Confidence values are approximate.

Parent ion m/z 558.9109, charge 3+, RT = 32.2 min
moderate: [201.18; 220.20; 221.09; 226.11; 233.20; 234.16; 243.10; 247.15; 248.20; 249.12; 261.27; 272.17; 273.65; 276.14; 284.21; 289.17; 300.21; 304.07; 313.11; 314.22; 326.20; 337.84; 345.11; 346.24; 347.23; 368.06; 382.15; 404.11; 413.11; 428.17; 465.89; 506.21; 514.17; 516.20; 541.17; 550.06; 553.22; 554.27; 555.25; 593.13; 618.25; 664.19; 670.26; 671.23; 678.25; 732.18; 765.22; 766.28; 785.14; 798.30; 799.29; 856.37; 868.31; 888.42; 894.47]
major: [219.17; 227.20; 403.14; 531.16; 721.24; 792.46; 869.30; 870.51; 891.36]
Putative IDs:
* TAVDC(cam)AYESFQNGGR (probable, 90%)
Modifications: carbamidomethylation on C5
Theoretical neutral mass: 1673.7104 Da
Error: +0.3 ppm
Explained intensity: 17%
From protein: N-acetylmuramic acid 6-phosphate etherase (murQ, Q45582)
Position in protein: 54-68
Residues whose order the peaks leave open: T1-V3, D4-A6, G13-R15
Annotation: 289.17 (y3), 403.14 (y4), 531.16 (y5), 678.25 (y6), 765.22 (y7), 894.47 (y8), 272.17 (b3), 618.25 (b6), 514.17 (y5-NH3), 404.11 (y4 iso1), 766.28 (y7 iso1)

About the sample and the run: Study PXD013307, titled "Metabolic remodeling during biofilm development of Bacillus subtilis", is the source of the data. Sample organism: Bacillus subtilis subsp. subtilis NCIB 3610 = ATCC 6051 = DSM 10. Sample details: strain: NCIB 3610; material: pellicle biofilm cells; time: 28 h. Digestion enzyme: trypsin. Fragment ions were generated by HCD. Fragment m/z values are accurate only to about 0.5.